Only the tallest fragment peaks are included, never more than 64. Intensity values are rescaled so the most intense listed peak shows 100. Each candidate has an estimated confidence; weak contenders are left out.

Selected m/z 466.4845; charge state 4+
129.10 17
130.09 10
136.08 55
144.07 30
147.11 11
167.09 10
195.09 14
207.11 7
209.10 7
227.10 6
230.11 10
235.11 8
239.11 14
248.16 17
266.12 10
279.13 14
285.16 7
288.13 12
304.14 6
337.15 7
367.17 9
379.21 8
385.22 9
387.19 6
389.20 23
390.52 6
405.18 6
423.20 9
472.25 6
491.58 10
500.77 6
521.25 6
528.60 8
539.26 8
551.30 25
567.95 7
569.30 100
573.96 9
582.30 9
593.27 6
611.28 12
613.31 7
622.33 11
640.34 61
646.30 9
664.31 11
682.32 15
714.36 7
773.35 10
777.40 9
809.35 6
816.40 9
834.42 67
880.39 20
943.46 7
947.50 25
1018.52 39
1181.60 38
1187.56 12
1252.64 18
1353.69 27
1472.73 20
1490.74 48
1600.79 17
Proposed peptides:
1) [+42.0106]-TTQHTAYAIGHAPSHTK | secure, 99%
Calculated monoisotopic mass: 1861.9071 Da; Mass error: +1.0 ppm; Intensity explained: 80%; Protein: Methyltransferase domain-containing protein (SMACR_03852, A0A8S9A3B8); Protein positions: 2-18; Stretches of unproven order: T2-Q3
Peak annotations:
y(5): 569.30
y(8): 834.42
y(6): 640.34
Y immonium: 136.08
y(14): 1490.74
y(11): 1181.60
b(1): 144.07
y(13): 1353.69
y(9): 947.50
y(5)-H2O: 551.30
y(7)++: 389.20
y(14)-H2O: 1472.73
y(12): 1252.64
y(15)-H2O: 1600.79
y(1)-H2O: 129.10
y(2): 248.16
b(6): 682.32
int HT: 239.11
int GH: 195.09
b(5): 611.28
y(6)-H2O: 622.33
y(1): 147.11
b(6)-H2O: 664.31
int GH-CO: 167.09
int QH: 266.12
y(1)-NH3: 130.09
int TQ: 230.11
y(7): 777.40
b(7)++: 423.20
y(11)-H2O++: 582.30
y(8)-H2O: 816.40
y(16)+++: 573.96
y(3): 385.22
int AY: 235.11
b(15)+++: 539.26
int AIGH: 379.21
y(5)++: 285.16
int AY-CO: 207.11
int HA: 209.10
y(4): 472.25
b(2)-H2O: 227.10
b(5)-H2O: 593.27
y(10)-H2O++: 500.77

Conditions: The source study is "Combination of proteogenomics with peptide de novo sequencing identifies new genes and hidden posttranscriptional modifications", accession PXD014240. Sample: Sordaria macrospora. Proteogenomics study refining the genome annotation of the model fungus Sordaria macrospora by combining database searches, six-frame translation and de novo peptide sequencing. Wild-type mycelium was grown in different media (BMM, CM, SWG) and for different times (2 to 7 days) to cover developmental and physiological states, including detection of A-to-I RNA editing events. The sample: strain: R19027 (wild type); genotype: wild type; genome: PRJNA391581; material: mycelium; time: 7 days; medium: BMM liquid medium; method: trypsin digestion, pH 8. Digestion was done with trypsin.